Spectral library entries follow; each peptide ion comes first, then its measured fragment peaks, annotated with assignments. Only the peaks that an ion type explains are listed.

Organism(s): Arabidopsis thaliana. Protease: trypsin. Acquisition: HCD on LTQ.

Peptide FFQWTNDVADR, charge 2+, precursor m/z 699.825
101.071 31 imm. Q; 120.081 100 imm. F; 175.118 30 y1; 267.148 47 a2; 276.132 9 FQ internal;
290.144 6 y2; 295.143 15 b2; 361.184 9 y3; 423.201 10 b3; 460.250 13 y4;
543.752 15 y9-H2O(2+); 575.276 6 y5; 689.317 13 y6; 790.365 34 y7; 976.443 39 y8;
1087.475 11 y9-NH3; 1104.502 13 y9
Posterior probability: 99%

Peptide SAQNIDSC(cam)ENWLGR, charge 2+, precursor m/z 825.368
101.071 60 imm. Q; 131.081 25 a2; 159.076 32 b2; 175.118 19 y1; 200.102 8 AQ internal;
200.138 12 NI-CO internal; 215.112 6 y2-NH3; 228.133 8 NI internal; 232.139 65 y2; 243.107 33 QN internal;
287.134 23 b3; 345.223 33 y3; 373.181 6 a4; 384.149 18 b4-NH3; 401.176 42 b4;
486.264 9 a5; 497.233 13 b5-NH3; 514.261 24 b5; 645.344 17 y5; 737.327 15 y12-H2O(2+);
774.389 12 y6; 816.857 8 precursor-NH3(2+); 934.413 16 y7; 1021.448 45 y8; 1118.460 6 y9-H2O;
1136.475 100 y9; 1249.559 25 y10; 1346.577 6 y11-NH3; 1363.602 26 y11
Posterior probability: 99%

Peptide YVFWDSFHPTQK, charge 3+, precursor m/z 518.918
110.072 24 imm. H; 120.081 86 imm. F; 129.102 24 y1-H2O; 130.086 12 y1-NH3; 136.076 100 imm. Y;
147.113 23 y1; 159.091 20 imm. W; 235.144 66 a2; 263.138 12 b2; 473.272 24 y4;
573.273 6 y9(2+); 739.397 10 y6-H2O; 844.428 6 y7; 959.456 15 y8
Posterior probability: 99%

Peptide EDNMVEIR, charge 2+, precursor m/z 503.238
102.055 20 a1; 158.093 16 y1-NH3; 175.119 100 y1; 217.081 11 a2; 227.066 20 b2-H2O;
245.077 11 b2; 271.176 13 y2-NH3; 288.202 63 y2; 341.109 67 b3-H2O; 359.121 15 b3;
399.235 13 y3-H2O; 417.247 76 y3; 516.314 66 y4; 647.352 26 y5; 761.397 21 y6
Posterior probability: 99%

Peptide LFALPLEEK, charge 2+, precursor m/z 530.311
102.055 5 imm. E; 120.081 100 imm. F; 129.102 18 y1-H2O; 130.086 9 y1-NH3; 147.112 16 y1;
157.133 7 AL-CO internal; 183.149 43 LP-CO internal; 185.128 5 AL internal; 211.143 37 LP internal; 219.112 9 FA internal;
233.164 83 a2; 258.143 7 y2-H2O; 261.159 49 b2; 276.154 8 y2; 332.196 32 b3;
340.186 13 PLE internal; 387.186 8 y3-H2O; 405.196 8 y3; 469.227 12 PLEE internal; 597.320 5 y5-H2O;
615.333 69 y5; 728.418 13 y6; 799.454 44 y7
Posterior probability: 99%

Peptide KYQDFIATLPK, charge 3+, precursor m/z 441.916
101.071 4 imm. Q; 120.081 100 imm. F; 129.102 28 y1-H2O; 130.086 9 y1-NH3; 136.075 11 imm. Y;
147.112 18 y1; 226.155 7 y2-H2O; 244.165 45 y2; 357.250 6 y3; 420.224 4 b3;
458.299 6 y4; 511.322 3 y5-H2O; 529.333 20 y5; 535.250 15 b4; 642.418 4 y6;
682.320 14 b5
Posterior probability: 99%